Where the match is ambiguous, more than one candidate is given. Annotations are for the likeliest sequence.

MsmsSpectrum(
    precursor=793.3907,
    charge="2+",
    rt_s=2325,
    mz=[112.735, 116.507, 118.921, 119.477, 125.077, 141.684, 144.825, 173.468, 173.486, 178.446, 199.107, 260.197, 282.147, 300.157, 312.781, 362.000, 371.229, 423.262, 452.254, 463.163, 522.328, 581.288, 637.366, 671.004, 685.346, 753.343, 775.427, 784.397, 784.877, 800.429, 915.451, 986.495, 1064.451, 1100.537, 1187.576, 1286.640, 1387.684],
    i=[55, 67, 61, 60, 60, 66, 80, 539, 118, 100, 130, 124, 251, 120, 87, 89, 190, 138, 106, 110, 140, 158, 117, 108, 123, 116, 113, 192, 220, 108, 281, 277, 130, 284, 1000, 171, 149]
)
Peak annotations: 260.197 [y2+], 423.262 [y3+], 522.328 [y4+], 637.366 [y5+], 800.429 [y6+], 915.451 [y7+], 986.495 [y8+], 1100.537 [y9+], 1187.576 [y10+], 1286.640 [y11+], 1387.684 [y12+], 199.107 [b2+], 300.157 [b3+], 1064.451 [b10+], 685.346 [y12-H2O++], 282.147 [b3-H2O+], 784.397 [precursor-H2O++], 784.877 [precursor-NH3++]
Putative peptide: PTTVSNADYDVYLK
Confidence in the match: 99%
Monoisotopic mass: 1584.7672 Da; Precursor error: -0.2 ppm; Matched intensity: 63%; Protein match: Nucleoporin Nup61 (nup61, B6K6F2); Observed mass: 1584.767 Da; Residues the ladder does not order: P1-T2, L13-K14

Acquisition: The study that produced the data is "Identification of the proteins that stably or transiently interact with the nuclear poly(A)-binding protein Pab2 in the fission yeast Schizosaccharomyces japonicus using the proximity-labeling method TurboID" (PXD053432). The sample under study is from Schizosaccharomyces japonicus. The sample: material: vegetative cells; genotype: parental strain (untagged); treatment: no bait (parental control); extract: streptavidin enrichment of biotinylated proteins. The digesting enzyme was trypsin. Which instrument and fragmentation? Orbitrap Fusion and HCD.